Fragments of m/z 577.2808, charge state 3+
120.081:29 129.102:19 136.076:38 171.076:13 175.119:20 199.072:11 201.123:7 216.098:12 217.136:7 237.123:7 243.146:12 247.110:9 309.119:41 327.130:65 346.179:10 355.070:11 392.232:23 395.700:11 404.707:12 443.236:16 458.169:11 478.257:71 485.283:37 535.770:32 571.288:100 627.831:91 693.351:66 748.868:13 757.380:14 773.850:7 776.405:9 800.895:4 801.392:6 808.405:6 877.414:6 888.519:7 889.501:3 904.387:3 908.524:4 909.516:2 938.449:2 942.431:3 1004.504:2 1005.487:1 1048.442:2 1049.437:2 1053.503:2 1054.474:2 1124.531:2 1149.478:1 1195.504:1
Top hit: ESQMLADGDRLAPNGR [0.99]
Modifications: none | Chemical formula: C69H116N24O26S | Precursor mass error: -0.4 ppm | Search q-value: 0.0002 | Species: Mus musculus | Neutral mass: 1728.821 Da | Residues whose order the peaks leave open: G8-D9, R10-A12, N14-G15
Peak labels:
571.288 y11++
627.831 y12++
478.257 y9++
693.351 y13++
327.130 b3-H2O
535.770 y10++
392.232 y7++
175.119 y1
443.236 y4
757.380 y14++
748.868 y14-NH3++
216.098 internal SQ
199.072 b2-H2O
458.169 b4-H2O
346.179 y3
801.392 y15++ isotope
800.895 y15++
1053.503 y10-NH3

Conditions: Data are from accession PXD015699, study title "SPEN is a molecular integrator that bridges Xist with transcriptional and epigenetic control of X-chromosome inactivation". The analysed material came from Mus musculus. Sample conditions: material: nuclear extract; extract: GFP-trap immunoprecipitate. Protease for the digest: trypsin. The instrument was Q Exactive HF-X, and the fragmentation method was HCD.